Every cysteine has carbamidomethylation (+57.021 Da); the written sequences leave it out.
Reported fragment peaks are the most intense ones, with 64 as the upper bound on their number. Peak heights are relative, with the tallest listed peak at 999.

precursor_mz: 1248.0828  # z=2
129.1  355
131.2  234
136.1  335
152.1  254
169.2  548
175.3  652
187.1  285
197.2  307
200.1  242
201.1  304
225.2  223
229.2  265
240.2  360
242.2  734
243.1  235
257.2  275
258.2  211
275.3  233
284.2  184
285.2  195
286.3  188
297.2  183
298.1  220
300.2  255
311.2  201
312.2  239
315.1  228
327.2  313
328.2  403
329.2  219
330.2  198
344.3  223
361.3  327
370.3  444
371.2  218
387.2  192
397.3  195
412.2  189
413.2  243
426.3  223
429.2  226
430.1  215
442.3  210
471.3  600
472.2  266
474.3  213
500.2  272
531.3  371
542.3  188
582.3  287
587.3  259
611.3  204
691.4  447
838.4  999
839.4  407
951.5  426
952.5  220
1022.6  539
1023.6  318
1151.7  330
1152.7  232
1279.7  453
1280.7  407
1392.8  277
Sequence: IQQADDSESEIQEAIFCGLWR - very strong, 99%
Mods: only the fixed ones; Elemental formula: C107H163N29O38S; Precursor mass error: +3.0 ppm; Bonds covered: 13 of 20; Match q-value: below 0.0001; Source protein: Hydrogenase-1 operon protein HyaF (hyaF, P19932); Protein positions: 99-119; Taxon: Escherichia coli; Order taken from the database: I1-Q2, A4-E10
Fragment assignments: 838.4 -> y6; 242.2 -> b2; 175.3 -> y1; 1022.6 -> y8; 1279.7 -> y10; 691.4 -> y5; 370.3 -> b3; 951.5 -> y7; 839.4 -> y6 isotope; 1280.7 -> y10 isotope; 531.3 -> y4; 1151.7 -> y9; 361.3 -> y2; 1023.6 -> y8 isotope; 1392.8 -> y11; 413.2 -> a4; 1152.7 -> y9 isotope; 225.2 -> b2-NH3; 344.3 -> y2-NH3; 952.5 -> y7 isotope; 474.3 -> y3

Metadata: Sample origin: Escherichia coli. Experimental condition: material: cell pellet; medium: Mueller-Hinton II broth; time: overnight culture. Protein cleavage by trypsin. Instrument and fragmentation method: Orbitrap Fusion Lumos, HCD. The fragment scans are low resolution (about ±0.5 m/z).